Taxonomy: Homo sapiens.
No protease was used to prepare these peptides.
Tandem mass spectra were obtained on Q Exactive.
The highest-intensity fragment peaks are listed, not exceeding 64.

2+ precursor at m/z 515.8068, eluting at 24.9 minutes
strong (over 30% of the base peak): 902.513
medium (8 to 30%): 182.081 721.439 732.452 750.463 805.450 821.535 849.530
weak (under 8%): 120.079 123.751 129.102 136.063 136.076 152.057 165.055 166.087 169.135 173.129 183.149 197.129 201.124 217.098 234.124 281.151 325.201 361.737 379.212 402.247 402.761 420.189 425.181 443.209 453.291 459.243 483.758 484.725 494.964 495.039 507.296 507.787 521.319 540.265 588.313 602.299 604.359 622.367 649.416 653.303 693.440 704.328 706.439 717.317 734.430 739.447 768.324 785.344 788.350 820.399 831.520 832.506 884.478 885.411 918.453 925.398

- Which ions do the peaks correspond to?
  182.081 y1 +Y, 281.151 y2 +V, 734.430 y6, 805.450 y7 +A, 902.513 y8 +P, 453.291 b4, 649.416 b6 +PV, 750.463 b7 +T, 849.530 b8 +V, 732.452 b7-H2O, 831.520 b8-H2O, 832.506 b8-NH3, 821.535 a8, 507.296 precursor-NH3²⁺, 169.135 internal PV-CO, 173.129 internal VT-CO, 197.129 internal PV, 201.124 internal VT, 325.201 internal PAR, 521.319 internal PARPV, 622.367 internal PARPVT, 136.076 Imm-Y

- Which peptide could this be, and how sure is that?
  KPARPVTVY
Confidence in the match: 0.99
Alternative assignments: -

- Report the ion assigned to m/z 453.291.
  m/z 453.291 corresponds to b4, i.e. the first 4 residues (KPAR), charge 1+.

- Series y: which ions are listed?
  y1, y2, y6, y7 and y8.